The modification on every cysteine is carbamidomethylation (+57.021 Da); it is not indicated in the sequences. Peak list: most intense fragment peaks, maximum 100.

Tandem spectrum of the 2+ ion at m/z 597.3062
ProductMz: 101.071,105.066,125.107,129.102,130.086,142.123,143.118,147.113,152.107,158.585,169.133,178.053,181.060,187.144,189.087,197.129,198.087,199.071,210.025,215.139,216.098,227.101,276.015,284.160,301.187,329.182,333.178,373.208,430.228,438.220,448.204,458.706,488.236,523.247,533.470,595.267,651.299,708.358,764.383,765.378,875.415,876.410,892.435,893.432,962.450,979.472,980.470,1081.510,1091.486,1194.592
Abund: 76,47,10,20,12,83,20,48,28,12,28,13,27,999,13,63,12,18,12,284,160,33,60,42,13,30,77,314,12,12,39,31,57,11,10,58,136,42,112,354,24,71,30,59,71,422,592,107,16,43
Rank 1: TISQLYDPEK
Confidence: very strong, 99%
Mods: none | Intensity explained: 61% | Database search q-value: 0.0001 | Protein: Methionine--tRNA ligase (metG, Q8X7E7) | Location: 124-133 | Order taken from the database: T1-I2, P8-E9
Marked peaks: 101.071 = imm. Q; 129.102 = y1-H2O; 130.086 = y1-NH3; 147.113 = y1; 187.144 = a2; 197.129 = b2-H2O; 198.087 = int. SQ-H2O; 215.139 = b2; 216.098 = int. SQ; 227.101 = int. PE; 284.160 = b3-H2O; 329.182 = int. ISQ; 373.208 = y3; 430.228 = b4; 488.236 = y4; 651.299 = y5; 764.383 = y6; 875.415 = y7-NH3; 892.435 = y7; 962.450 = y8-NH3; 979.472 = y8

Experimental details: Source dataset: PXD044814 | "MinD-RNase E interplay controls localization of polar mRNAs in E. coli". Species of origin: Escherichia coli. Recorded for this sample: strain: chi1488 (minicell-producing); material: minicells (cell poles); extract: anti-GFP pull-down of MS2-GFP-bound RNA, on-bead tryptic digest. The peptides come from proteins digested with trypsin. Measured on Q Exactive Plus. Fragments with a clear isotope pattern were recalculated as singly charged ions.